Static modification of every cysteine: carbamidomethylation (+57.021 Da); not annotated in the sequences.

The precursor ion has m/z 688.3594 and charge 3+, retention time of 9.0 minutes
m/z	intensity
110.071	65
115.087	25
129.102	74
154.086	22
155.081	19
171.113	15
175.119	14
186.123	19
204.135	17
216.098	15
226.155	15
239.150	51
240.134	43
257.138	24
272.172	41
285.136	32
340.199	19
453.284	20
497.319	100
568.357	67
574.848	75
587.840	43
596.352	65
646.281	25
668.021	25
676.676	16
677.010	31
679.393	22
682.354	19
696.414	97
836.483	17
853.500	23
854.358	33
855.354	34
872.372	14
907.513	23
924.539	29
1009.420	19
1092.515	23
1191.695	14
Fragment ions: y1 175.119, y2 272.172, y4 497.319, y5 568.357, y6 696.414, y7 853.500, y8 924.539, y11 1191.695, y11 2+ 596.352, b8 872.372, y6-NH3 679.393, y6-NH3 2+ 340.199, y8-NH3 907.513, y11-NH3 2+ 587.840, b2-H2O 239.150, b2-NH3 240.134, b8-H2O 854.358, b8-NH3 855.354, b10-NH3 1009.420, prec-H2O 3+ 682.354, internal-PG 155.081, internal-GL 171.113, internal-PK 226.155
Best match: QKENAGEDPGLAR(cit)QAPKPR, good
Mods: citrullination on R13
Calculated mass: 2062.0556 Da
Explained intensity: 61%
Backbone bonds with an ion: 8 of 18
Protein match: Dermcidin (DCD, P81605)
Neutral mass: 2062.056 Da

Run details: The sample was obtained from Homo sapiens. Recorded for this sample: material: sweat. How were the ions fragmented? By HCD.